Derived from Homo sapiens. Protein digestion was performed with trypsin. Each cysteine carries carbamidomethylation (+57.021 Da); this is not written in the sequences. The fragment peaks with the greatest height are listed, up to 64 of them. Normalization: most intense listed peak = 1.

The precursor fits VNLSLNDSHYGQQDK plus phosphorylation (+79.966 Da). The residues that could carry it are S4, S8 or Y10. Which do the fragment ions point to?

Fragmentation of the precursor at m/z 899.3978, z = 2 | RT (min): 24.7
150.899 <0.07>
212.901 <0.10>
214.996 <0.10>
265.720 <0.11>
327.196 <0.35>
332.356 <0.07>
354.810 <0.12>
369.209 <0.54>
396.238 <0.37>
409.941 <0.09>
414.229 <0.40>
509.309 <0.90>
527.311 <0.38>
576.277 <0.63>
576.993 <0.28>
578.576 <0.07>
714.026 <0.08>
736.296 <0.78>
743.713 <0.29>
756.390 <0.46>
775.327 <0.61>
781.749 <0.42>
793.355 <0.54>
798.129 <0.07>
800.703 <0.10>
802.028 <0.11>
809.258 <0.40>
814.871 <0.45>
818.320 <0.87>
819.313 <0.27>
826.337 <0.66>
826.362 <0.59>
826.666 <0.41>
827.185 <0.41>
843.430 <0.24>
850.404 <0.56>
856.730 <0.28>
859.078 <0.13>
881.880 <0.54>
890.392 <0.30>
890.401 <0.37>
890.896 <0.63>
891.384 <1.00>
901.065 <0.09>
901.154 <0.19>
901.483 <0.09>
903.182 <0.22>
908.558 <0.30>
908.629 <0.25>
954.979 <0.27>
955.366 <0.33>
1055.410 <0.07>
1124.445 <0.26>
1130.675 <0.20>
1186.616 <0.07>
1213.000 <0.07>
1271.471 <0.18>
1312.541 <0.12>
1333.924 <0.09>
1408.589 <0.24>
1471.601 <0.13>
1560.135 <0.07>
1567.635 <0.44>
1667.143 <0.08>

The peptide is VNLSLNDSHY(ph)GQQDK, with the modification on Y10. Judged by y6 at 818.320, b8 at 843.430 and y7 at 955.366, the fit is to Y10 and not to S8. Looking at b4 at 414.229, b7 at 756.390 and y6 at 818.320, the match is with Y10, not with S4.

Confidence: 0.99
Peak annotations: 818.320 [y6]; 955.366 [y7]; 1271.471 [y10]; 1471.601 [y12]; 736.296 [y12++]; 414.229 [b4]; 527.311 [b5]; 756.390 [b7]; 843.430 [b8]; 1408.589 [b12]; 826.337 [b14++]; 1567.635 [y13-NH3]; 509.309 [b5-H2O]; 850.404 [p-H3PO4++]; 890.392 [p-H2O++]; 890.896 [p-NH3++]